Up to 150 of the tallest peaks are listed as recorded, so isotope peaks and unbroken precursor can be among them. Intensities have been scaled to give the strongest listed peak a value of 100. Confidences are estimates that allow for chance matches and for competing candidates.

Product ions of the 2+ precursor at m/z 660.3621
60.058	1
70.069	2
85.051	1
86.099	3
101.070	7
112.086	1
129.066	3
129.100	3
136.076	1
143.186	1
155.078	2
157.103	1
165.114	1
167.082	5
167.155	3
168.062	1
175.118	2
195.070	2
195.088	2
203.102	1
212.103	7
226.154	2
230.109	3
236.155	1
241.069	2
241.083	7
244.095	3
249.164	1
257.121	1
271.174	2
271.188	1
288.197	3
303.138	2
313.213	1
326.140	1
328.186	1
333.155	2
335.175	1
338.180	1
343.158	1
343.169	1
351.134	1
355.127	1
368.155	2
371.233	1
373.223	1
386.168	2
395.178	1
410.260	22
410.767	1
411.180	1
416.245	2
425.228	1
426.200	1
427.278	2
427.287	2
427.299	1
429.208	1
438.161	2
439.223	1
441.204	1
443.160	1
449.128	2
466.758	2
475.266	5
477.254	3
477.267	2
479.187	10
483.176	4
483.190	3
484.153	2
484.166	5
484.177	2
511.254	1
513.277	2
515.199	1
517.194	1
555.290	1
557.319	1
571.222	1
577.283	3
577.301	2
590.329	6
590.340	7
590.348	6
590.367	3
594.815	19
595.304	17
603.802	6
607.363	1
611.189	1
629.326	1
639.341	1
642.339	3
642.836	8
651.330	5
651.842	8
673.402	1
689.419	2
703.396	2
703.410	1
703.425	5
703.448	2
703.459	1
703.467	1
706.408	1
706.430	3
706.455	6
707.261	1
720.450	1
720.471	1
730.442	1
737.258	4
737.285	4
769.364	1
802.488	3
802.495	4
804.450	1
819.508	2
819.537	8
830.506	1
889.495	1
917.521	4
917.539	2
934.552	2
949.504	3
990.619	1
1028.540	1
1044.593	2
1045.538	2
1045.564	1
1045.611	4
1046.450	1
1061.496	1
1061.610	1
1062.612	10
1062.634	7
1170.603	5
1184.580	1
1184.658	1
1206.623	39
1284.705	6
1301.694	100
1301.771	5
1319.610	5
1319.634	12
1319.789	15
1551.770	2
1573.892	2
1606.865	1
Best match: QEQDVLYRRL
Est. probability: 99%
Mods: none; Calculated mass: 1318.6993 Da; Error: +7.8 ppm; Intensity explained: 23%; Backbone bonds with an ion: 6 of 9; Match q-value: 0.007; Neutral mass: 1318.710 Da
Identified fragments:
* 86.10 = Imm-L/I
* 101.07 = a1
* 112.09 = Imm-R-NH3
* 136.08 = Imm-Y
* 230.11 = a2
* 241.08 = b2-NH3
* 271.17 = y2-NH3
* 328.19 = int(DVL)
* 368.16 = b3-H2O
* 386.17 = b3
* 410.26 = y6++
* 427.28 = y3-NH3
* 483.19 = b4-H2O
* 484.17 = b4-NH3
* 590.34 = y4-NH3
* 594.82 = b9++
* 607.36 = y4
* 651.84 = precursor-NH3++
* 703.43 = y5-NH3
* 720.45 = y5
* 802.50 = y6-NH3
* 819.51 = y6
* 917.52 = y7-NH3
* 934.55 = y7
* 1044.59 = y8-H2O
* 1045.56 = y8-NH3
* 1062.61 = y8
* 1170.60 = b9-H2O

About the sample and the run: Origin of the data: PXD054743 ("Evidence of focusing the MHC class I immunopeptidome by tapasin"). Sample: Homo sapiens. Sample details: strain: LCL 721.220; material: B-lymphoblast cell line; genotype: HLA-B*44:02 with tapasin; extract: MHC class I immunoaffinity purified peptides, acid eluted; fraction: 6. The experiment did not involve protease digestion of the sample. Acquisition was done on TripleTOF 5600.